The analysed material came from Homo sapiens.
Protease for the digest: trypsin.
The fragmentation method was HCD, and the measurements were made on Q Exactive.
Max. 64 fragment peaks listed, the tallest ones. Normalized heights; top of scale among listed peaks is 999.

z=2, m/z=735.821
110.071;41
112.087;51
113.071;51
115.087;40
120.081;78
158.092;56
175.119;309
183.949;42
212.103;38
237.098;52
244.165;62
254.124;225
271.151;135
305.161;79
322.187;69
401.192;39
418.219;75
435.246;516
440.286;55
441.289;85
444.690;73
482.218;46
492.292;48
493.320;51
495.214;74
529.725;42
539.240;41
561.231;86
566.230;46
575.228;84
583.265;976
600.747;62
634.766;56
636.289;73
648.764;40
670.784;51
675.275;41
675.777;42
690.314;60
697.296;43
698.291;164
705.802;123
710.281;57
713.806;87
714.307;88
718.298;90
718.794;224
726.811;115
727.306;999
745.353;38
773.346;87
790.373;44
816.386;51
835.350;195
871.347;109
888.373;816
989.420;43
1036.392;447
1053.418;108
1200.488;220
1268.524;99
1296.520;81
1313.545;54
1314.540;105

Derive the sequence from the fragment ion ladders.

Since the precursor at m/z 735.821 has charge 2+, its neutral mass is 1469.627 Da.

y series, C-terminal end first, starting from the mass of water plus a proton (19.018):
y1 175.119: +156.101 = R
y2 322.187: +147.068 = F
y3 482.218: +160.031 = C(+57.02)
y4 583.265: +101.047 = T
y5 698.291: +115.026 = D
y6 835.350: +137.059 = H
y ion 1053.418: +218.068 = a gap that fits A + M(+15.99), or M + S (order open)
y ion 1200.488: +147.070 = F
Delta mass, final y ion to intact peptide (MH+): 270.15 = a gap that fits N + R (order open)

The b series is read from the N-terminus and starts from a proton (1.007):
b2 271.151: +270.144 = a gap that fits N + R (order open)
b3 418.219: +147.068 = F
b ion 636.289: +218.070 = a gap that fits A + M(+15.99), or M + S (order open)
b ion 773.346: +137.057 = H
b ion 888.373: +115.027 = D
b ion 989.420: +101.047 = T
b ion 1296.520: +307.100 = a gap that fits C(+57.02) + F (order open)
Between the last b ion and the whole peptide (MH+ - H2O): 156.10 = R

From these steps alone: {270.144}F{218.070}HDTC[+57.0215]FR.

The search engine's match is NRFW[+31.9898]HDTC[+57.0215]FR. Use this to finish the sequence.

- NR: calculated 270.144, observed 270.144
- W[+31.9898]: calculated 218.069, observed 218.070
The peptide's calculated mass is 1469.626 Da.

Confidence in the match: strong
Fragment matches: 727.306 is precursor-NH3++ | 583.265 is y(4) | 888.373 is b(6) | 1036.392 is y(7)-NH3 | 175.119 is y(1) | 254.124 is b(2)-NH3 | 1200.488 is y(8) | 835.350 is y(6) | 698.291 is y(5) | 271.151 is b(2) | 726.811 is precursor-H2O++ | 871.347 is b(6)-NH3 | 1053.418 is y(7) | 1268.524 is a(9) | 773.346 is b(5) | 575.228 is b(8)++ | 1296.520 is b(9) | 305.161 is y(2)-NH3 | 120.081 is immonium F | 418.219 is b(3) | 495.214 is b(7)++ | 444.690 is b(6)++ | 636.289 is b(4) | 322.187 is y(2) | 600.747 is y(8)++ | 158.092 is y(1)-NH3 | 112.087 is immonium R-NH3 | 482.218 is y(3) | 989.420 is b(7) | 110.071 is immonium H | 648.764 is b(9)++ | 401.192 is b(3)-NH3 | 745.353 is a(5)